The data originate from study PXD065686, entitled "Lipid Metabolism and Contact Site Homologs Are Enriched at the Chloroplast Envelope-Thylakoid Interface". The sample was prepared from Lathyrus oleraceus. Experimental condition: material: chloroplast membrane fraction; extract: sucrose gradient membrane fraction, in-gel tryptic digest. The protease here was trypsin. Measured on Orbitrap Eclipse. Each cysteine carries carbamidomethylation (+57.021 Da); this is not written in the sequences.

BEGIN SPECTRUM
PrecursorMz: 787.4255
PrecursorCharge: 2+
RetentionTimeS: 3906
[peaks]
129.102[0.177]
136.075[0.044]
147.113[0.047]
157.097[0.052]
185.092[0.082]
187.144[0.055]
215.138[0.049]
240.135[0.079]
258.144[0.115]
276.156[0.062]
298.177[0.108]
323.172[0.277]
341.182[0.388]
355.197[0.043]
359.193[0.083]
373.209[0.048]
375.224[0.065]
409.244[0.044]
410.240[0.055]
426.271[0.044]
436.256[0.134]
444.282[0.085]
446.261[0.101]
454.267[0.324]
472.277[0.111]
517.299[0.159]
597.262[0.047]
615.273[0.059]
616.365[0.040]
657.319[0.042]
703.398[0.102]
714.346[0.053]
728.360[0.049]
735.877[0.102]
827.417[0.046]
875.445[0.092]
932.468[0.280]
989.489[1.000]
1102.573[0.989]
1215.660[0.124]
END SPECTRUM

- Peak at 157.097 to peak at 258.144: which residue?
  The spacing comes out at 101.047. That corresponds to threonine (T), residue mass 101.048.

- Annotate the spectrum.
  989.489  y11
1102.573  y12
341.182  b4-H2O
454.267  b5-H2O
932.468  y10
129.102  a2
517.299  y5
1215.660  y13
258.144  b3
472.277  b5
703.398  y7
446.261  y4
875.445  y9
444.282  a5
359.193  b4
240.135  b3-H2O
375.224  y3
276.156  y2
187.144  TI-CO internal
157.097  b2
215.138  TI internal
147.113  y1
616.365  y6

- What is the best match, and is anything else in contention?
  GVTTIIGGGDSVAAVEK (confident)